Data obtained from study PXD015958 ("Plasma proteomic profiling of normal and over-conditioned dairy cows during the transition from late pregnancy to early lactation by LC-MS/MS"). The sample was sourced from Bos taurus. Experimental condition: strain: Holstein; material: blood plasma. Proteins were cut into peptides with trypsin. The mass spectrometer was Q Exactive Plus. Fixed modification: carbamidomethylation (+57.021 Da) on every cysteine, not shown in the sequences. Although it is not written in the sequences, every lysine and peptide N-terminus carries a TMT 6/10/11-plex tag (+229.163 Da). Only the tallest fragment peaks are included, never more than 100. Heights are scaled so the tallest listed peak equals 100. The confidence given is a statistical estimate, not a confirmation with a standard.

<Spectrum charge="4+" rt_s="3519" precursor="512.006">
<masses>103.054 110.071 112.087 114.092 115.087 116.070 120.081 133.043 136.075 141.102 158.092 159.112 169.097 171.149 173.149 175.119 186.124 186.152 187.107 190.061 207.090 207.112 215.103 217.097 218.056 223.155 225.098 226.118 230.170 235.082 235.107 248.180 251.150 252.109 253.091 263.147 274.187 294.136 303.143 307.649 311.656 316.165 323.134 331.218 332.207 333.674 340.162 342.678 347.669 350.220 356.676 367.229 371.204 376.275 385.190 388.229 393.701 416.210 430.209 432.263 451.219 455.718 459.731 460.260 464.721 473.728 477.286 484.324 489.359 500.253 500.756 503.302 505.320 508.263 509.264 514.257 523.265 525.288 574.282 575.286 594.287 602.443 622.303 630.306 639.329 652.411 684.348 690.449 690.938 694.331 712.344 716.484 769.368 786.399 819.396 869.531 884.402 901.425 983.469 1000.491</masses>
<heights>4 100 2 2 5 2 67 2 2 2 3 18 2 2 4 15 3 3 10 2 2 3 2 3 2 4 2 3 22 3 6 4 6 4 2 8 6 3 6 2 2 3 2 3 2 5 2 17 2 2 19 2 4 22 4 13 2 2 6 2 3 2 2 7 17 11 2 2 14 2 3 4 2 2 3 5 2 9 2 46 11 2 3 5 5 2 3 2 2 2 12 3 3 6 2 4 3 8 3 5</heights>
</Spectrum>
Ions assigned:
175.119,y1 +R
274.187,y2 +V
388.229,y3 +N
525.288,y4 +H
263.147,y4^2
639.329,y5 +N
786.399,y6 +F
393.701,y6^2
901.425,y7 +D
451.219,y7^2
1000.491,y8 +V
500.756,y8^2
331.218,b1 +T
460.260,b2 +E
575.286,b3 +D
712.344,b4 +H
356.676,b4^2
430.209,b5^2 +F
473.728,b6^2 +S
523.265,b7^2 +V
630.306,b9^2 +VD
158.092,y1-17
371.204,y3-17
508.263,y4-17
622.303,y5-17
311.656,y5-17^2
769.368,y6-17
385.190,y6-17^2
884.402,y7-17
983.469,y8-17
694.331,b4-18
347.669,b4-18^2
464.721,b6-18^2
514.257,b7-18^2
432.263,a2
684.348,a4
159.112,int. SV-28
169.097,int. SV-18
187.107,int. SV
207.112,int. FS-28
215.103,int. VD
217.097,int. FS-18
225.098,int. DH-28
235.107,int. FS
252.109,int. NH
253.091,int. DH
110.071,imm H
112.087,imm R-17
120.081,imm F
230.170,cleaved tag
Rank 1: TEDHFSVVDFNHNVR, very strong
Elemental formula: C87[13C]4H134N25[15N]O28
Theoretical neutral mass: 2043.9965 Da
Matched intensity: 73%
Protein: Inter-alpha-trypsin inhibitor heavy chain 2 (ITIH2, A0AAA9RW75)
Location: 415-429
Protein's organism: Bos taurus